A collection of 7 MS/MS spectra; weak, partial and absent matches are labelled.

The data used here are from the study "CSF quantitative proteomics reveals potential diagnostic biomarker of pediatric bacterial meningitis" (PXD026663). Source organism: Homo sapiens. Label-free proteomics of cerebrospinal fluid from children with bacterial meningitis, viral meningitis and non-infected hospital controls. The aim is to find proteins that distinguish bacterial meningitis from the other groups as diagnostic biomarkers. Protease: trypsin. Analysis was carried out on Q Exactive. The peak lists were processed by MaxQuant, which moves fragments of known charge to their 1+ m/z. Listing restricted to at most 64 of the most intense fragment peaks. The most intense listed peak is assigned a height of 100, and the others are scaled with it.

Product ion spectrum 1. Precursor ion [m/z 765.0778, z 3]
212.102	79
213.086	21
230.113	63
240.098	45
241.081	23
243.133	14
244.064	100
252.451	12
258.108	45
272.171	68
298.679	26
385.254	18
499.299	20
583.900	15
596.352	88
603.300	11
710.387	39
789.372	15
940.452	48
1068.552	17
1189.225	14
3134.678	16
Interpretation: QHKYN[Deamidated]SVIPM[Oxidation]RPLNNPLPR as its M+2 isotope, 30% or QHKYNSVIPM[Oxidation]RPLNNPLPR as its M+3 isotope, 10% or QHKYNSVIPM[Oxidation]RPLN[Deamidated]NPLPR as its M+2 isotope, 10%
Fragment matches (top candidate):
y2 272.171
y5++ 298.679
y3 385.254
y5 596.352
y6 710.387
b9 1068.552

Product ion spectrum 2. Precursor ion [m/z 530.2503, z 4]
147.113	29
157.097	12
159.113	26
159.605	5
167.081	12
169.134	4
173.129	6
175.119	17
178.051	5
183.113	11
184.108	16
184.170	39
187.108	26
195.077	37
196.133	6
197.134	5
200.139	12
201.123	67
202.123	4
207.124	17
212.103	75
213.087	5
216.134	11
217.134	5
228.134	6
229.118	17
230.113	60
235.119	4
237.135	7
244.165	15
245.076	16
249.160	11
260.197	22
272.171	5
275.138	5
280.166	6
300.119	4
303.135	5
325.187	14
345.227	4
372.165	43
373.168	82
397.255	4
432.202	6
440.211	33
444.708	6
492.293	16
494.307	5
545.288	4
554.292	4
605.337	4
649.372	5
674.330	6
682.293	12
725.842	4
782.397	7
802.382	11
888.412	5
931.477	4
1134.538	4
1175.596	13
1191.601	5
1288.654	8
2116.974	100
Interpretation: TQPNLDNC[Carbamidomethyl]PFH[Carbamidomethyl]DQPHLK, 60% or TQPNLDNC[Carbamidomethyl]PFHD[Carbamidomethyl]QPHLK, 15%
Fragment matches (top candidate):
y1 147.113
b2-H2O 212.103
b2-NH3 213.087
b2 230.113
y2 260.197
int PNL 325.187
y3 397.255
int PNLD 440.211
y4 494.307
b5 554.292
y5-NH3 605.337
b11-H2O++ 682.293
y7 931.477
y9 1175.596

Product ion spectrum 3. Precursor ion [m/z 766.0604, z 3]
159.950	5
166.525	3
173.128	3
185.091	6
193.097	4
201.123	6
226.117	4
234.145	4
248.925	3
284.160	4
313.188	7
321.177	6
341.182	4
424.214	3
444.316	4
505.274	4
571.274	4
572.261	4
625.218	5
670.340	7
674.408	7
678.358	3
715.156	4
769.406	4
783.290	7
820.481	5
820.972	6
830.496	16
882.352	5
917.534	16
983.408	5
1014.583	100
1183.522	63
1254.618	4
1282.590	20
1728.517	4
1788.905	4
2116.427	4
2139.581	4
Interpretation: unidentified

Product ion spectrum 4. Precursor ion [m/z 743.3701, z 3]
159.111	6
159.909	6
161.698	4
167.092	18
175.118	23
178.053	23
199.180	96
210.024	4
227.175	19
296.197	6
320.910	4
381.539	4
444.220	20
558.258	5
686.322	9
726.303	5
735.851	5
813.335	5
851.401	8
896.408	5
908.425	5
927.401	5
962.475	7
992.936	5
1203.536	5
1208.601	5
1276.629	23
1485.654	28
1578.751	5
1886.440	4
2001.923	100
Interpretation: LISVDTEH[Carbamidomethyl]SNIYLQNGPDR, 70%
Fragment matches:
y1 175.118
a2 199.180
b2 227.175
b3-H2O 296.197
y4 444.220
y5 558.258
y6 686.322
y12++ 735.851
y15++ 908.425
y8 962.475
y17-NH3++ 992.936
y11 1276.629
y17 2001.923

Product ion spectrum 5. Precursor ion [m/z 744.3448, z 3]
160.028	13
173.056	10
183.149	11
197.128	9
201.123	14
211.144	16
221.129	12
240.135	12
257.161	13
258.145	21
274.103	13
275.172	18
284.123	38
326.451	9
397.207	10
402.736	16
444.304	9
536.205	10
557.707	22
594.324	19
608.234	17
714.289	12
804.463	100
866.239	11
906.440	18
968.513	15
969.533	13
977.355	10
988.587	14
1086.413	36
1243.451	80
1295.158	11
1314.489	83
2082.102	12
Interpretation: no confident match

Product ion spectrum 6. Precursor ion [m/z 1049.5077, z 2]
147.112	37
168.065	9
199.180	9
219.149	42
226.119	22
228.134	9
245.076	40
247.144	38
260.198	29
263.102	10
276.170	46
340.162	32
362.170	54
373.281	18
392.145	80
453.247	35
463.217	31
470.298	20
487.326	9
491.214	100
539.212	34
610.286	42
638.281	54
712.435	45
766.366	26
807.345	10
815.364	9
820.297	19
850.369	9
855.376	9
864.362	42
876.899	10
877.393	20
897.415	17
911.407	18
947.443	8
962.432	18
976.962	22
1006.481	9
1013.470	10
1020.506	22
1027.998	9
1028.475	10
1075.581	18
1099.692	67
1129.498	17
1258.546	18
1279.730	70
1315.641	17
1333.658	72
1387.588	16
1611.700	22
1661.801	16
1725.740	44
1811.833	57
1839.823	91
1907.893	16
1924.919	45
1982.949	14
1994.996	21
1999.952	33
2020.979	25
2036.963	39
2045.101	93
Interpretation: VFDEFKPLVEEPQNLIK with an iron(III) ion in place of three protons (+52.911 Da) (unlocalised), 90%
Fragment matches:
y1 147.112
a2 219.149
b2 247.144
y2 260.198
int PQN 340.162
b3 362.170
y3 373.281
int FDE 392.145
int PQNL 453.247
a4 463.217
y4-NH3 470.298
y4 487.326
b4 491.214
int FDEF 539.212
a5 610.286
b5 638.281
y6 712.435
b6 766.366
b15-NH3++ 911.407
b9 1075.581
b13 1611.700
b14 1725.740

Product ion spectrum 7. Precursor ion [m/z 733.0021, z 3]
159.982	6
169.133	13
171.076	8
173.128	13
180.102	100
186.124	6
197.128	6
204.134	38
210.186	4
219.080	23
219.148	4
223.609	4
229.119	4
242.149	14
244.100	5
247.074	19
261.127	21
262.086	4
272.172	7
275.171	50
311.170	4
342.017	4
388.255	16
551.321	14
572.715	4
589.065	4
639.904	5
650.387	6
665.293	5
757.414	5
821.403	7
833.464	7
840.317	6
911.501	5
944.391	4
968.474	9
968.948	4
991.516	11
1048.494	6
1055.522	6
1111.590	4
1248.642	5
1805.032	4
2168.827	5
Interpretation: IM[Oxidation]NGEADAMSLDGGFVYIAGK with a sodium ion in place of a proton (+21.982 Da); the site is not settled, 40%
Fragment matches:
y2-H2O 186.124
b2-CH4SO 197.128
y2 204.134
int IAG 242.149
b2 261.127
y3 275.171
b3-CH4SO 311.170
y4 388.255
y5 551.321
y6 650.387
y9 911.501
y19++ 968.948